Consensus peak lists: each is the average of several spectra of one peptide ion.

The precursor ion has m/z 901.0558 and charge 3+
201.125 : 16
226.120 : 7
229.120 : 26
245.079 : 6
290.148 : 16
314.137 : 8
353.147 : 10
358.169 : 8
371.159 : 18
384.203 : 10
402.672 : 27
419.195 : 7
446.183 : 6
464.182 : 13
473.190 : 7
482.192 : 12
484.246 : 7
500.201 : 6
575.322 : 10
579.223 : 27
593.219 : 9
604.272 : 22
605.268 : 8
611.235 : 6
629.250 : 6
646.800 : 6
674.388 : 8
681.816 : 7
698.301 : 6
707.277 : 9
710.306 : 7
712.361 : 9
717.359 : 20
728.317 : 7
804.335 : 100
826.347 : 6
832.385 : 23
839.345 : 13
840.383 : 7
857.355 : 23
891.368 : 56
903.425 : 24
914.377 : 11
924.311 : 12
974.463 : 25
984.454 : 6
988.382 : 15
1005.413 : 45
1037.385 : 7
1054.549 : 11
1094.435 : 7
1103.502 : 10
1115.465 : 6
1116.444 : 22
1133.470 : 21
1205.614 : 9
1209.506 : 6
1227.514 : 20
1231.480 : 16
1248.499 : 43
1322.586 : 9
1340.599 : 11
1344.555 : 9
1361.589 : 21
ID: VEEDGPTEGPTDILDQNSPQC[+57.0215]EDR (prob. 99%)
Calculated monoisotopic mass: 2700.1457 Da
Explained intensity: 67%
Stretches of unproven order: V1-E2, G5-T7, P10-D12, D23-R24
Peak identities:
201.125 : 16 = a2+
226.120 : 7 = internal PQ
229.120 : 26 = b2+
245.079 : 6 = internal ED
290.148 : 16 = y2+
314.137 : 8 = internal PTD
353.147 : 10 = unassigned
358.169 : 8 = b3+
371.159 : 18 = internal DGPT
384.203 : 10 = unassigned
402.672 : 27 = y6++
419.195 : 7 = y3+
446.183 : 6 = y7++
464.182 : 13 = unassigned
473.190 : 7 = b4+
482.192 : 12 = unassigned
484.246 : 7 = unassigned
500.201 : 6 = unassigned
575.322 : 10 = unassigned
579.223 : 27 = y4+
593.219 : 9 = unassigned
604.272 : 22 = unassigned
605.268 : 8 = unassigned
611.235 : 6 = unassigned
629.250 : 6 = unassigned
646.800 : 6 = unassigned
674.388 : 8 = unassigned
681.816 : 7 = unassigned
698.301 : 6 = unassigned
707.277 : 9 = y5+
710.306 : 7 = b7-H2O+
712.361 : 9 = unassigned
717.359 : 20 = unassigned
728.317 : 7 = b7+
804.335 : 100 = y6+
826.347 : 6 = unassigned
832.385 : 23 = unassigned
839.345 : 13 = b8-H2O+
840.383 : 7 = unassigned
857.355 : 23 = b8+
891.368 : 56 = y7+
903.425 : 24 = unassigned
914.377 : 11 = b9+
924.311 : 12 = unassigned
974.463 : 25 = unassigned
984.454 : 6 = unassigned
988.382 : 15 = y8-NH3+
1005.413 : 45 = y8+
1037.385 : 7 = unassigned
1054.549 : 11 = unassigned
1094.435 : 7 = unassigned
1103.502 : 10 = unassigned
1115.465 : 6 = y9-H2O+
1116.444 : 22 = y9-NH3+
1133.470 : 21 = y9+
1205.614 : 9 = unassigned
1209.506 : 6 = b12-H2O+
1227.514 : 20 = b12+
1231.480 : 16 = y10-NH3+
1248.499 : 43 = y10+
1322.586 : 9 = b13-H2O+
1340.599 : 11 = b13+
1344.555 : 9 = y11-NH3+
1361.589 : 21 = y11+

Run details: Sample: Mus musculus. Fragmentation type: HCD.